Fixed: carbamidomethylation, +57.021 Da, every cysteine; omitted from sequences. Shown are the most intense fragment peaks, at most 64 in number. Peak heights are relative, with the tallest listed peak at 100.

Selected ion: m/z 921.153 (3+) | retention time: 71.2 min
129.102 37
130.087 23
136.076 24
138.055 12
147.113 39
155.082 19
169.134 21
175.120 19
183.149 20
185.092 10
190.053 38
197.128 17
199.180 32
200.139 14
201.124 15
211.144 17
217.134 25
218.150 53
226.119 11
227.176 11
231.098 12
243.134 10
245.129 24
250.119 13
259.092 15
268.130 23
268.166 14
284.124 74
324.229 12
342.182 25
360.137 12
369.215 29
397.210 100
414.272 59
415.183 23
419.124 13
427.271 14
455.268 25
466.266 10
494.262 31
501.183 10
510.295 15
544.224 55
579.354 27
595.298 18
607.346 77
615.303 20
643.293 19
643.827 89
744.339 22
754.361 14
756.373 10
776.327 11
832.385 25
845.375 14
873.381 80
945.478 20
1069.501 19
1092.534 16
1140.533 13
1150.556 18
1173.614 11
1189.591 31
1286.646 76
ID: LIPGELPIPSTEEVPPFICEEPVAK (90%)
Mods: only the fixed ones; Chemical formula: C127H201N27O39S; Calculated mass: 2760.4296 Da; Bond coverage: 11 of 24; From protein: Microtubule-associated protein (MAP4, A0ABI8AQW4); Residues: 366-390
Assigned peaks:
129.102 37 y1-H2O
130.087 23 y1-NH3
136.076 24 none
138.055 12 none
147.113 39 y1
155.082 19 none
169.134 21 none
175.120 19 none
183.149 20 none
185.092 10 none
190.053 38 none
197.128 17 none
199.180 32 a2
200.139 14 y2-H2O
201.124 15 y2-NH3
211.144 17 none
217.134 25 none
218.150 53 y2
226.119 11 none
227.176 11 b2
231.098 12 none
243.134 10 none
245.129 24 none
250.119 13 none
259.092 15 none
268.130 23 none
268.166 14 internal-IPG
284.124 74 internal-PGE
324.229 12 b3
342.182 25 internal-PPF
360.137 12 none
369.215 29 none
397.210 100 internal-IPGE
414.272 59 y4
415.183 23 internal-PSTE
419.124 13 internal-CEE
427.271 14 none
455.268 25 internal-PPFI
466.266 10 none
494.262 31 internal-PGELP
501.183 10 none
510.295 15 b5
544.224 55 internal-PSTEE
579.354 27 none
595.298 18 y10++
607.346 77 internal-PGELPI
615.303 20 none
643.293 19 internal-PSTEEV
643.827 89 y11++
744.339 22 internal-PPFICE
754.361 14 none
756.373 10 none
776.327 11 internal-PFICEE
832.385 25 y7
845.375 14 none
873.381 80 none
945.478 20 y8
1069.501 19 none
1092.534 16 y9
1140.533 13 none
1150.556 18 none
1173.614 11 none
1189.591 31 y10
1286.646 76 y11

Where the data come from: Source species: Felis catus. The proteins were cleaved with trypsin. Fragmentation was carried out by HCD, with Q Exactive HF as the instrument.